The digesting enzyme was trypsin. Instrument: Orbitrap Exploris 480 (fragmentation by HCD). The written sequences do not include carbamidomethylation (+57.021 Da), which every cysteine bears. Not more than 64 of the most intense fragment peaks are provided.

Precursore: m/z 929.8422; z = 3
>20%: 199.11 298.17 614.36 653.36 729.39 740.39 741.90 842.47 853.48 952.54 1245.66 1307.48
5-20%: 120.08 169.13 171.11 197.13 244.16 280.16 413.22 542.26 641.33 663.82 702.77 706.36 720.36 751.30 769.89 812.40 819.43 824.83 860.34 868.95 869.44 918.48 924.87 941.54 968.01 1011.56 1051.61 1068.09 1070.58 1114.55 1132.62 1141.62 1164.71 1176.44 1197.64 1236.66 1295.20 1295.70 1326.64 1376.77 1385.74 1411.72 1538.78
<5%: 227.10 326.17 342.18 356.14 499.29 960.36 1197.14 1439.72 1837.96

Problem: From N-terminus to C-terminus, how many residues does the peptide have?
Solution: The peptide is 26 residues long.

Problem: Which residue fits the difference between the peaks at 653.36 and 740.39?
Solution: The separation is 87.03, consistent with serine (S) at residue mass 87.03.

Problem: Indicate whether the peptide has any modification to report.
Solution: No modifications to list.

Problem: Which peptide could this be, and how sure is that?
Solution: TPVPEEIFDRLNPDLVVLSPGPGTPK, probability 0.90

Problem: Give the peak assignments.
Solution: {"F immonium": 120.08, "int PV-CO": 169.13, "a2": 171.11, "int PV": 197.13, "b2": 199.11, "int PE": 227.10, "y2": 244.16, "b3-H2O": 280.16, "b3": 298.17, "int VPE": 326.17, "int PEE": 356.14, "y5": 499.29, "y7": 653.36, "b12^2": 706.36, "y8": 740.39, "b14^2": 812.40, "y9": 853.48, "b15^2": 868.95, "b16^2": 918.48, "y10": 952.54, "b17^2": 968.01, "y19^2": 1011.56, "y11": 1051.61, "y21^2": 1132.62, "y12": 1164.71, "y22^2": 1197.14, "y22^2+i": 1197.64, "y23-H2O^2": 1236.66, "y23^2": 1245.66, "y24^2": 1295.20, "y24^2+i": 1295.70, "y14": 1376.77, "b12": 1411.72}
Further peaks fit a co-eluting peptide: FDGDTDTHASEMPPFAEVLDPLQTR, charge 3, m/z 930.43; its peaks: y5 614.36, y6 729.39, y7 842.47, y8 941.54, b9 960.36, y9 1070.58, y10 1141.62, b11 1176.44, b12 1307.48, y12 1385.74